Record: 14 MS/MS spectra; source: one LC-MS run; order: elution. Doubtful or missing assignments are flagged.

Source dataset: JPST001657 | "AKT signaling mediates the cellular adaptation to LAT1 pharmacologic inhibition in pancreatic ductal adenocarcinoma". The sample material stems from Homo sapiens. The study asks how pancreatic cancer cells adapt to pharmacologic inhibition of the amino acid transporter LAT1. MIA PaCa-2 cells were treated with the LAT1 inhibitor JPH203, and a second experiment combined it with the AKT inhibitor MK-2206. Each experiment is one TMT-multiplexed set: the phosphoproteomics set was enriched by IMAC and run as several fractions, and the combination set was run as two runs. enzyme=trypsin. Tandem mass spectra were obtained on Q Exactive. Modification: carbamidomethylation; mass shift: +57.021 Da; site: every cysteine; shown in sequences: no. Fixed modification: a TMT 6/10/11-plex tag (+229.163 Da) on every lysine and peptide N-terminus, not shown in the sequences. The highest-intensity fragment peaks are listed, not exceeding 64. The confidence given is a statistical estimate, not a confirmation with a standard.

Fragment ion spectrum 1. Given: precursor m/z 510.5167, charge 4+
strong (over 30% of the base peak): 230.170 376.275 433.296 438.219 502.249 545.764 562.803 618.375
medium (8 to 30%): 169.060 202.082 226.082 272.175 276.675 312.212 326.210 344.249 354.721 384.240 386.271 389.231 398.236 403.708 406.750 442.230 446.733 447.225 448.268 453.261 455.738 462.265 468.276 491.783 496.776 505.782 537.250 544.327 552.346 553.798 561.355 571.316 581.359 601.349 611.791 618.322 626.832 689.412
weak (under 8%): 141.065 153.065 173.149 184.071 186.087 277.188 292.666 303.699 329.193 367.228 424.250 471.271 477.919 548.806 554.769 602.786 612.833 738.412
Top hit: RPS(ph)VGSQSNQAGQGK
Probability correct: 0.99
Protein match: Histone lysine demethylase PHF8 (PHF8, Q9UPP1)
Ion assignments:
| m/z | ion |
|---|---|
| 376.275 | y1 +K |
| 433.296 | y2 +G |
| 561.355 | y3 +Q |
| 618.375 | y4 +G |
| 689.412 | y5 +A |
| 386.271 | b1 +R |
| 403.708 | b5++ |
| 447.225 | b6++ +S |
| 554.769 | b8++ +QS |
| 611.791 | b9++ +N |
| 544.327 | y3-NH3 |
| 601.349 | y4-NH3 |
| 552.346 | b3-H3PO4 |
| 276.675 | b3-H3PO4++ |
| 326.210 | b4-H3PO4++ |
| 354.721 | b5-H3PO4++ |
| 398.236 | b6-H3PO4++ |
| 438.219 | b6-H2O++ |
| 462.265 | b7-H3PO4++ |
| 502.249 | b7-H2O++ |
| 505.782 | b8-H3PO4++ |
| 545.764 | b8-H2O++ |
| 562.803 | b9-H3PO4++ |
| 602.786 | b9-H2O++ |
| 626.832 | b10-H3PO4++ |
| 184.071 | internal SN-H2O |
| 186.087 | internal GQ |
| 202.082 | internal SN |
| 230.170 | whole tag |

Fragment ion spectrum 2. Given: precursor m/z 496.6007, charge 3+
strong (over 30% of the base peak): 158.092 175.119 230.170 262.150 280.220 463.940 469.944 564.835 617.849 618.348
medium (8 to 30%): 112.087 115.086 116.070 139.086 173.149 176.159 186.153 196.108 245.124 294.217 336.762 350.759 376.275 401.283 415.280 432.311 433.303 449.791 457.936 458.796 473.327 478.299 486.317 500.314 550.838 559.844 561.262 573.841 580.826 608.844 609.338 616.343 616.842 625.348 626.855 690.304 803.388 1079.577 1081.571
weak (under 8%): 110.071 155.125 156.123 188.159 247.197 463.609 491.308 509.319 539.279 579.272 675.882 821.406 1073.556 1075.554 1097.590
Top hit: KLEST(ph)ESR
Probability correct: 0.50
Lower-ranked matches: KLES(ph)TESR 0.50
The fragments leave the site open.
Protein match: Prelamin-A/C (LMNA, P02545)
Ion assignments under the best match:
| m/z | ion |
|---|---|
| 175.119 | y1 +R |
| 262.150 | y2 +S |
| 294.217 | b1++ +K |
| 350.759 | b2++ +L |
| 415.280 | b3++ +E |
| 458.796 | b4++ +S |
| 1097.590 | b5 +T(ph) |
| 158.092 | y1-NH3 |
| 245.124 | y2-NH3 |
| 561.262 | y5-H3PO4 |
| 690.304 | y6-H3PO4 |
| 803.388 | y7-H3PO4 |
| 449.791 | b4-H2O++ |
| 500.314 | b5-H3PO4++ |
| 564.835 | b6-H3PO4++ |
| 463.940 | precursor-H3PO4+++ |
| 112.087 | Imm-R-NH3 |
| 230.170 | whole tag |

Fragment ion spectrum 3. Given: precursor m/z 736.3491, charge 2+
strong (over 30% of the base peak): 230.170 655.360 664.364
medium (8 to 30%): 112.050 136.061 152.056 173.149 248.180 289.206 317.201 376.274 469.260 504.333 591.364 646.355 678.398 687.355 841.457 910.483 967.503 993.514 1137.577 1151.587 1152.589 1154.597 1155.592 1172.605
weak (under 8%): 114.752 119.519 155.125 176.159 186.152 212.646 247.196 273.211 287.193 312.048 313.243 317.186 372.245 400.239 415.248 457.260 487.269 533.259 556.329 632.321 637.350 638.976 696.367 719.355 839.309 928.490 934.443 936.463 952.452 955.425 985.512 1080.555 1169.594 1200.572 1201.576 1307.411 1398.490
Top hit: SM(ox)S(ph)YSSQK
Probability correct: 0.90
Lower-ranked matches: S(ph)M(ox)SYSSQK 0.05
The fragments leave the site open.
Protein match: Palmitoyltransferase ZDHHC5 (ZDHHC5, Q9C0B5)
Ion assignments under the best match:
| m/z | ion |
|---|---|
| 376.274 | y1 +K |
| 504.333 | y2 +Q |
| 591.364 | y3 +S |
| 678.398 | y4 +S |
| 841.457 | y5 +Y |
| 317.201 | b1 +S |
| 910.483 | y6-H3PO4 |
| 400.239 | b2-CH4SO |
| 533.259 | b3-H3PO4 |
| 289.206 | a1 |
| 687.355 | precursor-H3PO4++ |
| 230.170 | whole tag |

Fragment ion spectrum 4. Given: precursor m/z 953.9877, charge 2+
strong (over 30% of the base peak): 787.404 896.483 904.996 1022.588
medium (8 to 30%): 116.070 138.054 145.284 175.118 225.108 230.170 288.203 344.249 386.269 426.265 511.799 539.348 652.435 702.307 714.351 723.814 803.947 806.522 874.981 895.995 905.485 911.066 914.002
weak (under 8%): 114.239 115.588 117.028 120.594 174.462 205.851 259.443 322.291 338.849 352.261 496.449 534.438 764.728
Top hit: RGILHTDSQSQS(ph)LR
Probability correct: 0.40
Lower-ranked matches: RGILHTDSQS(ph)QSLR 0.30; RGILHTDS(ph)QSQSLR 0.15
The fragments leave the site open.
Protein match: Tyrosine-protein phosphatase non-receptor type 14 (PTPN14, Q15678)
Ion assignments under the best match:
| m/z | ion |
|---|---|
| 175.118 | y1 +R |
| 288.203 | y2 +L |
| 386.269 | b1 +R |
| 806.522 | b5 |
| 1022.588 | b7 +TD |
| 511.799 | b7++ |
| 787.404 | y7-H3PO4 |
| 426.265 | b2-NH3 |
| 539.348 | b3-NH3 |
| 652.435 | b4-NH3 |
| 904.996 | precursor-H3PO4++ |
| 230.170 | whole tag |

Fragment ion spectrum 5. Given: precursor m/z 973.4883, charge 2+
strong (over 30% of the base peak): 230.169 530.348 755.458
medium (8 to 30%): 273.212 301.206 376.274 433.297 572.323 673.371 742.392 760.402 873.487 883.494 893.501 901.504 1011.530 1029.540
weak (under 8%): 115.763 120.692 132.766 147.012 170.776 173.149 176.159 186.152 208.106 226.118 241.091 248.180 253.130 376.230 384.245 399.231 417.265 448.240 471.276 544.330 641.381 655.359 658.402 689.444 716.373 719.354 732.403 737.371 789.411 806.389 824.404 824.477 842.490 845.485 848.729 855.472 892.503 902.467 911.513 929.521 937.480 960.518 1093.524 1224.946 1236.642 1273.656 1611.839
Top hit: AM(ox)STTSIS(ph)SPQPGK
Probability correct: 0.60
Lower-ranked matches: AM(ox)STTSISS(ph)PQPGK 0.35
The fragments leave the site open.
Protein match: Drebrin-like protein (DBNL, Q9UJU6)
Ion assignments under the best match:
| m/z | ion |
|---|---|
| 376.274 | y1 +K |
| 433.297 | y2 +G |
| 530.348 | y3 +P |
| 658.402 | y4 +Q |
| 755.458 | y5 +P |
| 842.490 | y6 +S |
| 301.206 | b1 +A |
| 448.240 | b2 +M(ox) |
| 737.371 | b5 +STT |
| 824.404 | b6 +S |
| 937.480 | b7 +I |
| 641.381 | y4-NH3 |
| 824.477 | y6-H2O |
| 911.513 | y7-H3PO4 |
| 384.245 | b2-CH4SO |
| 471.276 | b3-CH4SO |
| 572.323 | b4-CH4SO |
| 673.371 | b5-CH4SO |
| 719.354 | b5-H2O |
| 760.402 | b6-CH4SO |
| 806.389 | b6-H2O |
| 873.487 | b7-CH4SO |
| 1093.524 | b9-H3PO4 |
| 273.212 | a1 |
| 226.118 | internal PQ |
| 230.169 | whole tag |

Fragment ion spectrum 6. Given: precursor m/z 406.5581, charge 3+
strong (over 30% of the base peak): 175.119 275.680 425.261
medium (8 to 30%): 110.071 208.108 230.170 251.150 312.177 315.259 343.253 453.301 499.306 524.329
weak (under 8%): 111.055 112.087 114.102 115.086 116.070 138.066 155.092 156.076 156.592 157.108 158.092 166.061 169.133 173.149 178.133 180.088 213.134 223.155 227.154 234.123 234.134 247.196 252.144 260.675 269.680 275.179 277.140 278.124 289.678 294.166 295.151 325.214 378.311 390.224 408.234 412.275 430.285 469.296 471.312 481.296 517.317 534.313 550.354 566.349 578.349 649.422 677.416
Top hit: LSS(ph)PVLHR
Probability correct: 0.95
Protein match: Drebrin (DBN1, Q16643)
Ion assignments:
| m/z | ion |
|---|---|
| 175.119 | y1 +R |
| 312.177 | y2 +H |
| 156.592 | y2++ |
| 425.261 | y3 +L |
| 213.134 | y3++ |
| 524.329 | y4 +V |
| 343.253 | b1 +L |
| 430.285 | b2 +S |
| 157.108 | y1-H2O |
| 158.092 | y1-NH3 |
| 294.166 | y2-H2O |
| 295.151 | y2-NH3 |
| 408.234 | y3-NH3 |
| 412.275 | b2-H2O |
| 499.306 | b3-H3PO4 |
| 315.259 | a1 |
| 223.155 | internal LH-CO |
| 251.150 | internal LH |
| 110.071 | Imm-H |
| 112.087 | Imm-R-NH3 |
| 230.170 | whole tag |

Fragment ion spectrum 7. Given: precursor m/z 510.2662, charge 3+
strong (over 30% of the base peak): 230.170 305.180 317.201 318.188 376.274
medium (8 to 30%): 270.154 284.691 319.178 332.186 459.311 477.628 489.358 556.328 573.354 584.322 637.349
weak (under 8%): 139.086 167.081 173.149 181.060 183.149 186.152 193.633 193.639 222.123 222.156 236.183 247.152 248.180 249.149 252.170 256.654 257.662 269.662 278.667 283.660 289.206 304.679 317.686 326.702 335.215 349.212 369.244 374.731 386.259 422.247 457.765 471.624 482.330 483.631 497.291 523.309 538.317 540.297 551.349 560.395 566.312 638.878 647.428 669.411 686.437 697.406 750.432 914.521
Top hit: SPTS(ph)PLNM(ox)K
Probability correct: 0.55
Lower-ranked matches: SPT(ph)SPLNM(ox)K 0.45
The fragments leave the site open.
Protein match: SWI/SNF-related matrix-associated actin-dependent regulator of chromatin subfamily A member 1 (SMARCA1, P28370)
Ion assignments under the best match:
| m/z | ion |
|---|---|
| 376.274 | y1 +K |
| 523.309 | y2 +M(ox) |
| 637.349 | y3 +N |
| 319.178 | y3++ |
| 750.432 | y4 +L |
| 317.201 | b1 +S |
| 459.311 | y2-CH4SO |
| 573.354 | y3-CH4SO |
| 686.437 | y4-CH4SO |
| 497.291 | b3-H2O |
| 584.322 | b4-H3PO4 |
| 289.206 | a1 |
| 386.259 | a2 |
| 230.170 | whole tag |

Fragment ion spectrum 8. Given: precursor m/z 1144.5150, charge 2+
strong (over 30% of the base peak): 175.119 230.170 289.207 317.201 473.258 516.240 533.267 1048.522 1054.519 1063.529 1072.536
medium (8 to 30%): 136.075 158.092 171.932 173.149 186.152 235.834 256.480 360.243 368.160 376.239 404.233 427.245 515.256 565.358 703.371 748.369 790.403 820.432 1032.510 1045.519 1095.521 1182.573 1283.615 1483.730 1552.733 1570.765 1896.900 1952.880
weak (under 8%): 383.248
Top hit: SSS(ph)M(ox)SSLTGAYTSGIPSSSR
Probability correct: 0.90
Protein match: Nuclear envelope pore membrane protein POM 121C (POM121C, A8CG34)
Ion assignments:
| m/z | ion |
|---|---|
| 175.119 | y1 +R |
| 533.267 | y5 |
| 703.371 | y7 +GI |
| 790.403 | y8 +S |
| 1054.519 | y10 +YT |
| 1182.573 | y12 +GA |
| 1283.615 | y13 +T |
| 1483.730 | y15 +SL |
| 1570.765 | y16 +S |
| 317.201 | b1 +S |
| 404.233 | b2 +S |
| 158.092 | y1-NH3 |
| 515.256 | y5-H2O |
| 516.240 | y5-NH3 |
| 473.258 | b3-H3PO4 |
| 289.207 | a1 |
| 376.239 | a2 |
| 1095.521 | precursor-H3PO4++ |
| 136.075 | Imm-Y |
| 230.170 | whole tag |

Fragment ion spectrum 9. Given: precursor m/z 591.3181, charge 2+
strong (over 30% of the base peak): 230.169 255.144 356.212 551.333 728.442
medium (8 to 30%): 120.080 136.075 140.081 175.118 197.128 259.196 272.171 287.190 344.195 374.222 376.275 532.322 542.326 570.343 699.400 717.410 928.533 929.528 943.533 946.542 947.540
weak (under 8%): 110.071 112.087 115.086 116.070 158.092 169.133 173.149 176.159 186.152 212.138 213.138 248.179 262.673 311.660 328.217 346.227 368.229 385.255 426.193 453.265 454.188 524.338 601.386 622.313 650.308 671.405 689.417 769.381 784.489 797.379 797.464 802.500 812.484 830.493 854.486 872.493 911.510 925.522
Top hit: GS(ph)PVFLPR
Probability correct: 0.99
Protein match: Cyclin-dependent kinase 12 (CDK12, Q9NYV4)
Ion assignments:
| m/z | ion |
|---|---|
| 175.118 | y1 +R |
| 272.171 | y2 +P |
| 385.255 | y3 +L |
| 532.322 | y4 +F |
| 728.442 | y6 +PV |
| 287.190 | b1 +G |
| 454.188 | b2 +S(ph) |
| 650.308 | b4 +PV |
| 797.379 | b5 +F |
| 158.092 | y1-NH3 |
| 255.144 | y2-NH3 |
| 368.229 | y3-NH3 |
| 797.464 | y7-H3PO4 |
| 356.212 | b2-H3PO4 |
| 453.265 | b3-H3PO4 |
| 699.400 | b5-H3PO4 |
| 812.484 | b6-H3PO4 |
| 259.196 | a1 |
| 426.193 | a2 |
| 622.313 | a4 |
| 769.381 | a5 |
| 542.326 | precursor-H3PO4++ |
| 169.133 | internal PV-CO |
| 197.128 | internal PV |
| 344.195 | internal PVF |
| 112.087 | Imm-R-NH3 |
| 120.080 | Imm-F |
| 230.169 | whole tag |

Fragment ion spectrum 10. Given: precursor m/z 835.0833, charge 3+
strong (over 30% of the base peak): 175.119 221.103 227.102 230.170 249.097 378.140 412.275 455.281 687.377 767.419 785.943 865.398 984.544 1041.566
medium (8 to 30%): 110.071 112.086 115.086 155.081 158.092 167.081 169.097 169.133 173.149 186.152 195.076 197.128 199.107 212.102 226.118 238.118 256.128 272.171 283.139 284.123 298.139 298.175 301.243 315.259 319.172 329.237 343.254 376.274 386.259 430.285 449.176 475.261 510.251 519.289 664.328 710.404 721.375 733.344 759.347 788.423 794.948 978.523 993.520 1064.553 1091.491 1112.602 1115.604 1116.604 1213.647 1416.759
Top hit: LS(ph)PGSGGPEAQTAGPVTPASISGR
Probability correct: 0.99
Protein match: Pericentrin (PCNT, O95613)
Ion assignments:
| m/z | ion |
|---|---|
| 175.119 | y1 +R |
| 319.172 | y3 +SG |
| 519.289 | y5 +SI |
| 687.377 | y7 +PA |
| 788.423 | y8 +T |
| 984.544 | y10 +PV |
| 1041.566 | y11 +G |
| 1112.602 | y12 +A |
| 1213.647 | y13 +T |
| 343.254 | b1 +L |
| 510.251 | b2 +S(ph) |
| 664.328 | b4 +PG |
| 865.398 | b7 +SGG |
| 1091.491 | b9 +PE |
| 158.092 | y1-NH3 |
| 412.275 | b2-H3PO4 |
| 733.344 | b5-H2O |
| 710.404 | b6-H3PO4 |
| 767.419 | b7-H3PO4 |
| 993.520 | b9-H3PO4 |
| 1064.553 | b10-H3PO4 |
| 315.259 | a1 |
| 212.102 | internal GGP |
| 226.118 | internal AGP |
| 238.118 | internal PAS-H2O |
| 256.128 | internal PAS |
| 284.123 | internal GPE |
| 298.139 | internal PEA |
| 298.175 | internal PVT |
| 112.086 | Imm-R-NH3 |
| 230.170 | whole tag |

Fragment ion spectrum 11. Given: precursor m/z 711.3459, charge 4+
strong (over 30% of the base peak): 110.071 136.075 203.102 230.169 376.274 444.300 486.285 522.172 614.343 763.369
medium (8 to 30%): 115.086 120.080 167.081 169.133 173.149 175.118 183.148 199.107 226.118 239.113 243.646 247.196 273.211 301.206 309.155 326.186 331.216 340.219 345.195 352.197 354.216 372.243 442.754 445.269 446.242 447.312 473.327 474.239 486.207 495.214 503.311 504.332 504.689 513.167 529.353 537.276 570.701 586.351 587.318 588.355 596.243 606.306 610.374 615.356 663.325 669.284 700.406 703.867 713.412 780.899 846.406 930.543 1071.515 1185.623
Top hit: AANQVEETLHTHLPQT(ph)PETNFR
Probability correct: 0.99
Protein match: Zinc finger MYM-type protein 4 (ZMYM4, Q5VZL5)
Ion assignments:
| m/z | ion |
|---|---|
| 175.118 | y1 +R |
| 537.276 | y4 +TNF |
| 763.369 | y6 +PE |
| 301.206 | b1 +A |
| 372.243 | b2 +A |
| 486.285 | b3 +N |
| 614.343 | b4 +Q |
| 713.412 | b5 +V |
| 1185.623 | b9 |
| 780.899 | b12++ +HTH |
| 846.406 | y7-H3PO4 |
| 1071.515 | y9-H3PO4 |
| 273.211 | a1 |
| 586.351 | a4 |
| 352.197 | internal TLH |
| 110.071 | Imm-H |
| 120.080 | Imm-F |
| 230.169 | whole tag |

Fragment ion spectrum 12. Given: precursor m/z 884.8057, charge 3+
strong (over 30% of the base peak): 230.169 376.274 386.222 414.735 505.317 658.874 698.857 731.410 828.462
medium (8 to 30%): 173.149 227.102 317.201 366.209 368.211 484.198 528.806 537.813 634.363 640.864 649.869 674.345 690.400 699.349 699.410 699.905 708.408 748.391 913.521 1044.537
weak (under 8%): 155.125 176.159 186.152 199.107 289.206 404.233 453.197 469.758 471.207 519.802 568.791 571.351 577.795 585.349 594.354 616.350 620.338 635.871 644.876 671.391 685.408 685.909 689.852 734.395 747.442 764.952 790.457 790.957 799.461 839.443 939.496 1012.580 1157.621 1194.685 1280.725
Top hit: SS(ph)PKSEIEVISEPPEEK
Probability correct: 0.95
Protein match: SLIT-ROBO Rho GTPase-activating protein 2 (SRGAP2, O75044)
Ion assignments:
| m/z | ion |
|---|---|
| 376.274 | y1 +K |
| 505.317 | y2 +E |
| 634.363 | y3 +E |
| 731.410 | y4 +P |
| 366.209 | y4++ |
| 828.462 | y5 +P |
| 414.735 | y5++ |
| 1044.537 | y7 +SE |
| 1157.621 | y8 +I |
| 317.201 | b1 +S |
| 484.198 | b2 +S(ph) |
| 469.758 | b4++ +PK |
| 577.795 | b6++ +SE |
| 698.857 | b8++ +IE |
| 748.391 | b9++ +V |
| 616.350 | y3-H2O |
| 939.496 | y6-H2O |
| 620.338 | y9-NH3++ |
| 386.222 | b2-H3PO4 |
| 528.806 | b6-H3PO4++ |
| 568.791 | b6-H2O++ |
| 585.349 | b7-H3PO4++ |
| 649.869 | b8-H3PO4++ |
| 689.852 | b8-H2O++ |
| 799.461 | b11-H3PO4++ |
| 839.443 | b11-H2O++ |
| 289.206 | a1 |
| 199.107 | internal EP-CO |
| 227.102 | internal EP |
| 453.197 | internal EPPE |
| 671.391 | internal PKSE |
| 913.521 | internal PKSEIE |
| 230.169 | whole tag |

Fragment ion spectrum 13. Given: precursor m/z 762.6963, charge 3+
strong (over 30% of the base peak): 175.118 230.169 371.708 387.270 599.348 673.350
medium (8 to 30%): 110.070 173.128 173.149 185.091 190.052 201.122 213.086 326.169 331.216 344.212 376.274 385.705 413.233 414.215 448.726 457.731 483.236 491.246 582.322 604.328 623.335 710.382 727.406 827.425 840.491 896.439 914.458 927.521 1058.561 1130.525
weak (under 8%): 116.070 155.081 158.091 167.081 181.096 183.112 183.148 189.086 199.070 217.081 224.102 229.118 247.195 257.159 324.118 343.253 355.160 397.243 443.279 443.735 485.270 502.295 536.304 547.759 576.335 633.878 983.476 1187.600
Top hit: TCLS(ph)PGSSEMSLQPDLVR
Probability correct: 0.99
Protein match: Ankyrin repeat domain-containing protein 12 (ANKRD12, Q6UB98)
Ion assignments:
| m/z | ion |
|---|---|
| 175.118 | y1 +R |
| 387.270 | y3 +LV |
| 502.295 | y4 +D |
| 599.348 | y5 +P |
| 727.406 | y6 +Q |
| 840.491 | y7 +L |
| 927.521 | y8 +S |
| 1058.561 | y9 +M |
| 1187.600 | y10 +E |
| 331.216 | b1 +T |
| 491.246 | b2 +C |
| 604.328 | b3 +L |
| 158.091 | y1-NH3 |
| 257.159 | y2-NH3 |
| 485.270 | y4-NH3 |
| 582.322 | y5-NH3 |
| 710.382 | y6-NH3 |
| 673.350 | b4-H3PO4 |
| 827.425 | b6-H3PO4 |
| 914.458 | b7-H3PO4 |
| 1130.525 | b9-H3PO4 |
| 576.335 | a3 |
| 155.081 | internal PG |
| 173.128 | internal SL-CO |
| 183.112 | internal SL-H2O |
| 185.091 | internal PD-CO |
| 189.086 | internal SE-CO |
| 199.070 | internal SE-H2O |
| 201.122 | internal SL |
| 213.086 | internal PD |
| 217.081 | internal SE |
| 229.118 | internal DL |
| 326.169 | internal PDL |
| 230.169 | whole tag |

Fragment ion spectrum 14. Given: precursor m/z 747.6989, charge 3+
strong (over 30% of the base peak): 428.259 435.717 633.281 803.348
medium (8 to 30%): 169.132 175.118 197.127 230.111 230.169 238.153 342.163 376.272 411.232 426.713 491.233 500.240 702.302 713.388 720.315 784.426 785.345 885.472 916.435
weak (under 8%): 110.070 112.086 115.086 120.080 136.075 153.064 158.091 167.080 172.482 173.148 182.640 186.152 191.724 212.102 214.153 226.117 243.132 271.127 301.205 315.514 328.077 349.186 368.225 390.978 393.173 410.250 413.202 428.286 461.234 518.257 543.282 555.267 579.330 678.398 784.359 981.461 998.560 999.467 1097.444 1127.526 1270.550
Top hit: ACGDST(ph)LTQITAGLDPVGR
Probability correct: 0.80
Lower-ranked matches: ACGDSTLT(ph)QITAGLDPVGR 0.10; ACGDS(ph)TLTQITAGLDPVGR 0.10
The fragments leave the site open.
Protein match: Guanine nucleotide-binding protein G(I)/G(S)/G(T) subunit beta-2 (GNB2, P62879)
Ion assignments under the best match:
| m/z | ion |
|---|---|
| 175.118 | y1 +R |
| 428.259 | y4 +PVG |
| 543.282 | y5 +D |
| 713.388 | y7 +GL |
| 784.426 | y8 +A |
| 885.472 | y9 +T |
| 998.560 | y10 +I |
| 301.205 | b1 +A |
| 461.234 | b2 +C |
| 518.257 | b3 +G |
| 633.281 | b4 +D |
| 720.315 | b5 +S |
| 158.091 | y1-NH3 |
| 410.250 | y4-H2O |
| 411.232 | y4-NH3 |
| 500.240 | b3-H2O |
| 702.302 | b5-H2O |
| 803.348 | b6-H3PO4 |
| 916.435 | b7-H3PO4 |
| 1097.444 | b8-H2O |
| 169.132 | internal PV-CO |
| 197.127 | internal PV |
| 212.102 | internal TQ-H2O |
| 230.111 | internal TQ |
| 112.086 | Imm-R-NH3 |
| 230.169 | whole tag |